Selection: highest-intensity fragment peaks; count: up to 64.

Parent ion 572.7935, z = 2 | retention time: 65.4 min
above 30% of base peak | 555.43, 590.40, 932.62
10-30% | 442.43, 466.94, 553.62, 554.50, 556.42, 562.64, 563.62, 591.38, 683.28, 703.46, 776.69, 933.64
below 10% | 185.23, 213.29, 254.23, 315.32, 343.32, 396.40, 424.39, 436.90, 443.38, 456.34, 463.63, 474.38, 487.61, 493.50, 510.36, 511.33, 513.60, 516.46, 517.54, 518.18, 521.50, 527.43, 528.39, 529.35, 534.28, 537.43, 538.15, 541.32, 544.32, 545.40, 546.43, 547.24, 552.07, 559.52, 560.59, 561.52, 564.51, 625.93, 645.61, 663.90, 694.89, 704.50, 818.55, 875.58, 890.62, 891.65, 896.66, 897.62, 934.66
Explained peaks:
185.23: a2
213.29: b2
424.39: b5-H2O
442.43: b5
443.38: b5 iso1
466.94: y9++
516.46: y10++
527.43: a6
537.43: b6-H2O
555.43: b6
556.42: b6 iso1
590.40: y5
591.38: y5 iso1
703.46: y6
704.50: y6 iso1
818.55: y7
875.58: y8
932.62: y9
933.64: y9 iso1
Candidates:
  LVGGDIPC[+71.0371]SGR | 70%

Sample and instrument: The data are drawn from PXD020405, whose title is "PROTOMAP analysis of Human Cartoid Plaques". The sample was taken from Homo sapiens. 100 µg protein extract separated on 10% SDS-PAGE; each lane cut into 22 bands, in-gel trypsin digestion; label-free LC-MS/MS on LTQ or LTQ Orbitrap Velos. Sample conditions: material: carotid atherosclerotic plaque tissue; clinical group: carotid atherosclerosis; method: SDS-PAGE in-gel tryptic digest, label-free LC-MS/MS; fraction: gel band 3. Cleaved with trypsin. Method used for fragmentation: CID. Fragments were measured at unit resolution, so match them within 0.5 m/z.